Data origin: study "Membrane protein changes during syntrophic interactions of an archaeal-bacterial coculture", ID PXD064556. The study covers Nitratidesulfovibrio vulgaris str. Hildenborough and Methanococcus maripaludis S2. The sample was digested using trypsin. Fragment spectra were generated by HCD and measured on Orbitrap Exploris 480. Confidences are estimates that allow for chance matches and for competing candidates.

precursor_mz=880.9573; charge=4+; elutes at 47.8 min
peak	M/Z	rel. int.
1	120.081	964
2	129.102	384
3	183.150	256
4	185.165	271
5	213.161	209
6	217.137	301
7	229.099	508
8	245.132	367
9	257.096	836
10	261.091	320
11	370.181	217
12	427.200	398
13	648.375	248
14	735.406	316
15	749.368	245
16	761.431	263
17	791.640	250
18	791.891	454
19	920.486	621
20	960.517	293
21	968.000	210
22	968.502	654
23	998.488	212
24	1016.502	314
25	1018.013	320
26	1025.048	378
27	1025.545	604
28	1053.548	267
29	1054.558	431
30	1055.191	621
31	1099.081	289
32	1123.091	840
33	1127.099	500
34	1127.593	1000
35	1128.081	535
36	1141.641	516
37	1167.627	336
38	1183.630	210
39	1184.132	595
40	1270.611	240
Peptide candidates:
1) LVASATEGGTELFPISYFEKEAFLGQSPQLYK - 60%
Annotation: 120.081 = imm. F; 129.102 = y1-H2O; 185.165 = a2; 213.161 = b2; 648.375 = y5; 735.406 = y6; 920.486 = y8; 998.488 = b11-H2O; 1016.502 = b11; 1018.013 = y17^2+; 1123.091 = y19^2+